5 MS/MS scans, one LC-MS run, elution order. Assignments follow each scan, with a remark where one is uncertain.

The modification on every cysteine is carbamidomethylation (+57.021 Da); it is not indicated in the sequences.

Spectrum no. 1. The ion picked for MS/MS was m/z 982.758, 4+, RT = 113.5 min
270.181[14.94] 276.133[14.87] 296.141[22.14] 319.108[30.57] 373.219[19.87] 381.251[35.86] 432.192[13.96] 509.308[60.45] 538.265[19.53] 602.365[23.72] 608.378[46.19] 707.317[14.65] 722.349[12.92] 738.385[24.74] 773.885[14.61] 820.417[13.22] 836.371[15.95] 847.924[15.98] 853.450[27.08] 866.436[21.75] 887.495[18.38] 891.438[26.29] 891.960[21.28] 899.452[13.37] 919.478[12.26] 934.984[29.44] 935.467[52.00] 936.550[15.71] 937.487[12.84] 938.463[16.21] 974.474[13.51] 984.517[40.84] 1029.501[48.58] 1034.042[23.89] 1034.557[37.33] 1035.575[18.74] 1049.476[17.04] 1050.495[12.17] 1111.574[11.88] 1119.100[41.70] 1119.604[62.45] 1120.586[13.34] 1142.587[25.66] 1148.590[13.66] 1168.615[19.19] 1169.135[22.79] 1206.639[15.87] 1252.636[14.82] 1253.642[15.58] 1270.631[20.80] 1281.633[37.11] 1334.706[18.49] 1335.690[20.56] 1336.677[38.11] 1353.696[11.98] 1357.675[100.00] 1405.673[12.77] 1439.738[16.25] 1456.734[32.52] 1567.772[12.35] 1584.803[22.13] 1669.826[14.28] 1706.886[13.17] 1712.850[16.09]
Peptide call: SCALQFEVNPDVTQVGLVVYGSQVQTAFGLDTKPTR picked at isotope +3
Probability: 85%
Other contenders: nothing close
Bond coverage: 17 of 35
Order not shown by the fragments: S1-A3, Q5-F6, V8-N9, P10-Q14, G16-L17, G21-V24, T26-A27, G29-D31, T32-K33, P34-R36
Fragment assignments:
270.181[14.94][internal VGL] 276.133[14.87][internal AFG] 296.141[22.14][unknown] 319.108[30.57][b3] 373.219[19.87][y3] 381.251[35.86][unknown] 432.192[13.96][b4] 509.308[60.45][unknown] 538.265[19.53][unknown] 602.365[23.72][y5] 608.378[46.19][unknown] 707.317[14.65][b6] 722.349[12.92][unknown] 738.385[24.74][unknown] 773.885[14.61][unknown] 820.417[13.22][unknown] 836.371[15.95][b7] 847.924[15.98][unknown] 853.450[27.08][y16²⁺] 866.436[21.75][unknown] 887.495[18.38][y8] 891.438[26.29][unknown] 891.960[21.28][unknown] 899.452[13.37][unknown] 919.478[12.26][unknown] 934.984[29.44][y17²⁺] 935.467[52.00][unknown] 936.550[15.71][unknown] 937.487[12.84][unknown] 938.463[16.21][unknown] 974.474[13.51][unknown] 984.517[40.84][y18²⁺] 1029.501[48.58][unknown] 1034.042[23.89][y19²⁺] 1034.557[37.33][y9] 1035.575[18.74][unknown] 1049.476[17.04][b9] 1050.495[12.17][unknown] 1111.574[11.88][unknown] 1119.100[41.70][y21²⁺] 1119.604[62.45][y21²⁺+i] 1120.586[13.34][unknown] 1142.587[25.66][unknown] 1148.590[13.66][unknown] 1168.615[19.19][y22²⁺] 1169.135[22.79][unknown] 1206.639[15.87][y11] 1252.636[14.82][unknown] 1253.642[15.58][unknown] 1270.631[20.80][unknown] 1281.633[37.11][unknown] 1334.706[18.49][y12] 1335.690[20.56][unknown] 1336.677[38.11][unknown] 1353.696[11.98][unknown] 1357.675[100.00][unknown] 1405.673[12.77][unknown] 1439.738[16.25][unknown] 1456.734[32.52][unknown] 1567.772[12.35][unknown] 1584.803[22.13][unknown] 1669.826[14.28][unknown] 1706.886[13.17][unknown] 1712.850[16.09][unknown]

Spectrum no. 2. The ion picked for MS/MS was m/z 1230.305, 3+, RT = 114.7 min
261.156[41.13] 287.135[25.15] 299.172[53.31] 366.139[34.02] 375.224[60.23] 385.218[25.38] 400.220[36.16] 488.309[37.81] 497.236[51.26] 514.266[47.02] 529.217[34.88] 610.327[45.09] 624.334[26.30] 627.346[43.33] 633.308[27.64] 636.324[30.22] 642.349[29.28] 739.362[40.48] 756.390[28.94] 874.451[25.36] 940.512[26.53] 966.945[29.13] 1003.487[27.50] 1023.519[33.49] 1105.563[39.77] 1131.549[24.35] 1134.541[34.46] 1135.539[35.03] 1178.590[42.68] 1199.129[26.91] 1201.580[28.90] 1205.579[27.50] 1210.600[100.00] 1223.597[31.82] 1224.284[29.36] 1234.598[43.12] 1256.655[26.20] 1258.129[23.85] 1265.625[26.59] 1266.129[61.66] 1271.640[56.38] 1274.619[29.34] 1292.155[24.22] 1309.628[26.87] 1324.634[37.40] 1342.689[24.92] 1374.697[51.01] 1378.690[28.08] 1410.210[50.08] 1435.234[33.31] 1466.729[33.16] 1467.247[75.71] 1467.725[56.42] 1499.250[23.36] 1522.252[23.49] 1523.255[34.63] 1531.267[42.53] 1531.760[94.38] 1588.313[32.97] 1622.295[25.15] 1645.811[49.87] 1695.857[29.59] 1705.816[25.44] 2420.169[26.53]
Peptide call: LNATNIELATVQPGQNFHM(ox)FTKEELEEVIKDI picked at isotope +1
Probability: 90%
Other contenders: nothing close
Bond coverage: 11 of 31
Order not shown by the fragments: L1-A3, T10-V11, P13-V28, K30-I32
Fragment assignments:
261.156[41.13][unknown] 287.135[25.15][internal NAT] 299.172[53.31][b3] 366.139[34.02][unknown] 375.224[60.23][y3] 385.218[25.38][unknown] 400.220[36.16][b4] 488.309[37.81][y4] 497.236[51.26][b5-NH3] 514.266[47.02][b5] 529.217[34.88][unknown] 610.327[45.09][b6-NH3] 624.334[26.30][unknown] 627.346[43.33][b6] 633.308[27.64][unknown] 636.324[30.22][unknown] 642.349[29.28][unknown] 739.362[40.48][b7-NH3] 756.390[28.94][b7] 874.451[25.36][unknown] 940.512[26.53][b9] 966.945[29.13][unknown] 1003.487[27.50][unknown] 1023.519[33.49][unknown] 1105.563[39.77][unknown] 1131.549[24.35][unknown] 1134.541[34.46][unknown] 1135.539[35.03][unknown] 1178.590[42.68][y20-CH4SO²⁺] 1199.129[26.91][unknown] 1201.580[28.90][y20-H2O²⁺] 1205.579[27.50][unknown] 1210.600[100.00][y20²⁺] 1223.597[31.82][unknown] 1224.284[29.36][prec-NH3³⁺] 1234.598[43.12][unknown] 1256.655[26.20][unknown] 1258.129[23.85][unknown] 1265.625[26.59][y21-H2O²⁺] 1266.129[61.66][y21-NH3²⁺] 1271.640[56.38][unknown] 1274.619[29.34][y21²⁺] 1292.155[24.22][b23-H2O²⁺] 1309.628[26.87][unknown] 1324.634[37.40][unknown] 1342.689[24.92][y23-CH4SO²⁺] 1374.697[51.01][y23²⁺] 1378.690[28.08][unknown] 1410.210[50.08][y24²⁺] 1435.234[33.31][unknown] 1466.729[33.16][y25²⁺] 1467.247[75.71][unknown] 1467.725[56.42][unknown] 1499.250[23.36][unknown] 1522.252[23.49][y26-H2O²⁺] 1523.255[34.63][unknown] 1531.267[42.53][y26²⁺] 1531.760[94.38][y26²⁺+i] 1588.313[32.97][unknown] 1622.295[25.15][unknown] 1645.811[49.87][unknown] 1695.857[29.59][unknown] 1705.816[25.44][unknown] 2420.169[26.53][y20]

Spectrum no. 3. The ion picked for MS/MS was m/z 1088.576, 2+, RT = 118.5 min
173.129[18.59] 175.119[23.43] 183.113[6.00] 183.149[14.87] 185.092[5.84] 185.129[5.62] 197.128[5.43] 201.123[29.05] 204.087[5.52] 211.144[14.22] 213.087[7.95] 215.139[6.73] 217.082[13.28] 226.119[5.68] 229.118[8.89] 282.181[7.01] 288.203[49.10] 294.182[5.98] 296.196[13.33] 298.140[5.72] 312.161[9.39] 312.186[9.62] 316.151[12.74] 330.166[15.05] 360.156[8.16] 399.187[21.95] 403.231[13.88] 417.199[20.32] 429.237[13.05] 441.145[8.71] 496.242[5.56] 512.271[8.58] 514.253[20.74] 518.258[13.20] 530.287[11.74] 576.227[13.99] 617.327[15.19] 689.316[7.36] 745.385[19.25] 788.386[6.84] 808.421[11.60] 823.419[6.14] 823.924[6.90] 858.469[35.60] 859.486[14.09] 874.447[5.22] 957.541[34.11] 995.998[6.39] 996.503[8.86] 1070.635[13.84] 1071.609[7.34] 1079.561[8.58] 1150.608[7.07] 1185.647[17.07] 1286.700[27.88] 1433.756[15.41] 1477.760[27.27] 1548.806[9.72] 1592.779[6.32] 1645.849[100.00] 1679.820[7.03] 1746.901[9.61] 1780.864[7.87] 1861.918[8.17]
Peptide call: ISLDTPDFTDIVLQVDDIR picked at isotope +1
Probability: 99%
Other contenders: nothing close
Bond coverage: 17 of 18
Order not shown by the fragments: I1-S2
Fragment assignments:
173.129[18.59][a2] 175.119[23.43][y1] 183.113[6.00][b2-H2O] 183.149[14.87][unknown] 185.092[5.84][internal PD-CO] 185.129[5.62][unknown] 197.128[5.43][unknown] 201.123[29.05][b2] 204.087[5.52][unknown] 211.144[14.22][unknown] 213.087[7.95][internal PD] 215.139[6.73][unknown] 217.082[13.28][internal DT] 226.119[5.68][unknown] 229.118[8.89][internal LD] 282.181[7.01][unknown] 288.203[49.10][y2] 294.182[5.98][unknown] 296.196[13.33][b3-H2O] 298.140[5.72][internal SLD-H2O] 312.161[9.39][unknown] 312.186[9.62][unknown] 316.151[12.74][internal SLD] 330.166[15.05][internal LDT] 360.156[8.16][internal PDF] 399.187[21.95][unknown] 403.231[13.88][y3] 417.199[20.32][internal SLDT] 429.237[13.05][b4] 441.145[8.71][unknown] 496.242[5.56][unknown] 512.271[8.58][b5-H2O] 514.253[20.74][unknown] 518.258[13.20][y4] 530.287[11.74][b5] 576.227[13.99][unknown] 617.327[15.19][y5] 689.316[7.36][internal PDFTDI] 745.385[19.25][y6] 788.386[6.84][unknown] 808.421[11.60][unknown] 823.419[6.14][y14²⁺] 823.924[6.90][y14²⁺+i] 858.469[35.60][y7] 859.486[14.09][unknown] 874.447[5.22][unknown] 957.541[34.11][y8] 995.998[6.39][unknown] 996.503[8.86][unknown] 1070.635[13.84][y9] 1071.609[7.34][unknown] 1079.561[8.58][prec-NH3²⁺] 1150.608[7.07][unknown] 1185.647[17.07][y10] 1286.700[27.88][y11] 1433.756[15.41][y12] 1477.760[27.27][unknown] 1548.806[9.72][y13] 1592.779[6.32][unknown] 1645.849[100.00][y14] 1679.820[7.03][unknown] 1746.901[9.61][y15] 1780.864[7.87][unknown] 1861.918[8.17][y16]

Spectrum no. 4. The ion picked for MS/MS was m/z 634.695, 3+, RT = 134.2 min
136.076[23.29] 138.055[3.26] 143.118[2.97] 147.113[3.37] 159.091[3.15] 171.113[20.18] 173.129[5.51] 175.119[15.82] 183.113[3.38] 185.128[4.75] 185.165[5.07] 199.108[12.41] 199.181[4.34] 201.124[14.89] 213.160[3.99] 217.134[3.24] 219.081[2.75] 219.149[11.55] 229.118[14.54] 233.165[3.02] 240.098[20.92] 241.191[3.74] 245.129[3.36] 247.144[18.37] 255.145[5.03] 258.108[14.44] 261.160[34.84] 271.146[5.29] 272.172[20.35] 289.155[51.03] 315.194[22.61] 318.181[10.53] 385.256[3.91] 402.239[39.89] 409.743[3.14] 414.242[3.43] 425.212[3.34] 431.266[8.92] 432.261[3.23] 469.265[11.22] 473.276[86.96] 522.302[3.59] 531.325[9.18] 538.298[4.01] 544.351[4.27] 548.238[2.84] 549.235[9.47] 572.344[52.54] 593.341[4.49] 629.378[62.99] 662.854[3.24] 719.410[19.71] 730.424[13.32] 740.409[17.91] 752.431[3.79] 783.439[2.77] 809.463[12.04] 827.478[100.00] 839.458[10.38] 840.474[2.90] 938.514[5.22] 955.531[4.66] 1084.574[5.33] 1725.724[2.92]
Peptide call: (ac)-VFLAVFVEQPTPFLPR
Probability: 90%
Other contenders: nothing close
Bond coverage: 13 of 15
Order not shown by the fragments: V1-F2, P12-F13
Fragment assignments:
136.076[23.29][unknown] 138.055[3.26][unknown] 143.118[2.97][internal AV-CO] 147.113[3.37][unknown] 159.091[3.15][unknown] 171.113[20.18][internal AV] 173.129[5.51][unknown] 175.119[15.82][y1] 183.113[3.38][unknown] 185.128[4.75][internal LA] 185.165[5.07][unknown] 199.108[12.41][internal PT] 199.181[4.34][unknown] 201.124[14.89][internal VE-CO] 213.160[3.99][unknown] 217.134[3.24][internal PF-CO] 219.081[2.75][unknown] 219.149[11.55][internal VF-CO] 229.118[14.54][internal VE] 233.165[3.02][unknown] 240.098[20.92][internal EQ-H2O] 241.191[3.74][unknown] 245.129[3.36][internal PF] 247.144[18.37][internal VF] 255.145[5.03][y2-NH3] 258.108[14.44][internal EQ] 261.160[34.84][a2] 271.146[5.29][b2-H2O] 272.172[20.35][y2] 289.155[51.03][b2] 315.194[22.61][y5²⁺] 318.181[10.53][internal AVF] 385.256[3.91][y3] 402.239[39.89][b3] 409.743[3.14][unknown] 414.242[3.43][y7²⁺] 425.212[3.34][unknown] 431.266[8.92][internal FLAV] 432.261[3.23][unknown] 469.265[11.22][y8-H2O²⁺] 473.276[86.96][b4] 522.302[3.59][unknown] 531.325[9.18][unknown] 538.298[4.01][unknown] 544.351[4.27][a5] 548.238[2.84][unknown] 549.235[9.47][unknown] 572.344[52.54][b5] 593.341[4.49][unknown] 629.378[62.99][y5] 662.854[3.24][unknown] 719.410[19.71][b6] 730.424[13.32][y6] 740.409[17.91][unknown] 752.431[3.79][unknown] 783.439[2.77][unknown] 809.463[12.04][y7-H2O] 827.478[100.00][y7] 839.458[10.38][unknown] 840.474[2.90][unknown] 938.514[5.22][y8-NH3] 955.531[4.66][y8] 1084.574[5.33][y9] 1725.724[2.92][unknown]

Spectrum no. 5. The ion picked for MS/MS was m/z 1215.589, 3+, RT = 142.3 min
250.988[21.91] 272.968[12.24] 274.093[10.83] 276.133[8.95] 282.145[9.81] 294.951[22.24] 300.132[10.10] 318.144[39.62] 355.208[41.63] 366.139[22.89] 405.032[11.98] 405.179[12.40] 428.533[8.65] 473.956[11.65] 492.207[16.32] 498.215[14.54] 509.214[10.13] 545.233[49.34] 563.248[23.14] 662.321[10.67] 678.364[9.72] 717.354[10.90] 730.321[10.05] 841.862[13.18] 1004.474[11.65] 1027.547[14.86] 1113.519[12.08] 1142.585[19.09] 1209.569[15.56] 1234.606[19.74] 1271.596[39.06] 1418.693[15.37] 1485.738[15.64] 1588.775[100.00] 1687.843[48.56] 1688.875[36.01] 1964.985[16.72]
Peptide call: (ac)-FQSSAVM(ox)ALQEACEAYLVGLFEDTNLCAIHAK
Probability: 40%
Other contenders: nothing close
Fragment assignments:
250.988[21.91][unknown] 272.968[12.24][unknown] 274.093[10.83][unknown] 276.133[8.95][unknown] 282.145[9.81][unknown] 294.951[22.24][unknown] 300.132[10.10][b2-H2O] 318.144[39.62][b2] 355.208[41.63][y3] 366.139[22.89][unknown] 405.032[11.98][unknown] 405.179[12.40][b3] 428.533[8.65][unknown] 473.956[11.65][unknown] 492.207[16.32][b4] 498.215[14.54][unknown] 509.214[10.13][unknown] 545.233[49.34][b5-H2O] 563.248[23.14][b5] 662.321[10.67][b6] 678.364[9.72][unknown] 717.354[10.90][unknown] 730.321[10.05][unknown] 841.862[13.18][unknown] 1004.474[11.65][unknown] 1027.547[14.86][y9] 1113.519[12.08][unknown] 1142.585[19.09][unknown] 1209.569[15.56][prec-H2O³⁺] 1234.606[19.74][unknown] 1271.596[39.06][y11] 1418.693[15.37][y12] 1485.738[15.64][unknown] 1588.775[100.00][y14] 1687.843[48.56][y15] 1688.875[36.01][unknown] 1964.985[16.72][unknown]

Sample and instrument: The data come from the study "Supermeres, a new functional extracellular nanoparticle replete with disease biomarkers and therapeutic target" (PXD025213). Species of origin: Homo sapiens. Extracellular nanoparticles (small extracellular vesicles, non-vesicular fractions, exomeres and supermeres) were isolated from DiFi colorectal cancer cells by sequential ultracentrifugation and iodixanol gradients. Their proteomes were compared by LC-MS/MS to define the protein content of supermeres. Protein cleavage by trypsin. MS instrument: Q Exactive Plus | fragmentation: HCD.